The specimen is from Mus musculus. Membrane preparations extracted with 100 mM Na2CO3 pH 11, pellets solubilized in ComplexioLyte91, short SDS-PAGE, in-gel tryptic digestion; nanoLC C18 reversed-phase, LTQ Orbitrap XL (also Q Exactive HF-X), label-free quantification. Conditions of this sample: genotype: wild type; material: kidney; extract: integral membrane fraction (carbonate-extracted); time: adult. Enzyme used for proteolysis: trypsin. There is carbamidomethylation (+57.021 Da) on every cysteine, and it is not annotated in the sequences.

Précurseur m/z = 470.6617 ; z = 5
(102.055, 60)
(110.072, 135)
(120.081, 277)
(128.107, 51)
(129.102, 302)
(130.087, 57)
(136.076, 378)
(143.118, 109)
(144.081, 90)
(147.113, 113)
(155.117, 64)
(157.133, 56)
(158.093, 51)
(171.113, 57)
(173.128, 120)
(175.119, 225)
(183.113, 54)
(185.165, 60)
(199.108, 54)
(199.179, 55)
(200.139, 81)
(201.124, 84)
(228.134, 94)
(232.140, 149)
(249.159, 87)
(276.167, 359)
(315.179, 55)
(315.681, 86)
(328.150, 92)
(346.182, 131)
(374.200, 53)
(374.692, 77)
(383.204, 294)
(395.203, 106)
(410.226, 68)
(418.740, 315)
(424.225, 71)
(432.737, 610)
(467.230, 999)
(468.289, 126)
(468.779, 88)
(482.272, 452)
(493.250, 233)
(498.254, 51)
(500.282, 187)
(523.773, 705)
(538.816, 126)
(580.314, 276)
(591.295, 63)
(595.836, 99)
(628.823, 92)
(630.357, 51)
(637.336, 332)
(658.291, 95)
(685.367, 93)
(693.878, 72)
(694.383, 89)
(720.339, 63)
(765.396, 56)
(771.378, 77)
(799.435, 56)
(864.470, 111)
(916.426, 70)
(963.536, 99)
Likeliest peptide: KAVQHSNVVINLIGREWETR
P(correct): 99%
Calculated monoisotopic mass: 2348.2713 Da
Share of listed intensity explained: 61%
Backbone bonds with an ion: 11 of 19
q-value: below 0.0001
Protein match: NADH dehydrogenase [ubiquinone] 1 alpha subcomplex subunit 9, mitochondrial (Ndufa9, Q9DC69)
Organism: Mus musculus
Neutral mass: 2348.272 Da
Peak identities:
175.119 y(1)
276.167 y(2)
591.295 y(4)
467.230 y(7) 2+
523.773 y(8) 2+
580.314 y(9) 2+
637.336 y(10) 2+
693.878 y(11) 2+
200.139 b(2)
765.396 b(7)
383.204 b(7) 2+
864.470 b(8)
432.737 b(8) 2+
963.536 b(9)
482.272 b(9) 2+
538.816 b(10) 2+
595.836 b(11) 2+
158.093 y(1)-NH3
916.426 y(7)-NH3
628.823 y(10)-NH3 2+
685.367 y(11)-NH3 2+
183.113 b(2)-NH3
374.200 b(7)-H2O 2+
374.692 b(7)-NH3 2+
424.225 b(8)-NH3 2+
143.118 AV-CO internal
171.113 AV internal
228.134 VQ internal
102.055 imm. E
110.072 imm. H
694.383 y(11) 2+ isotope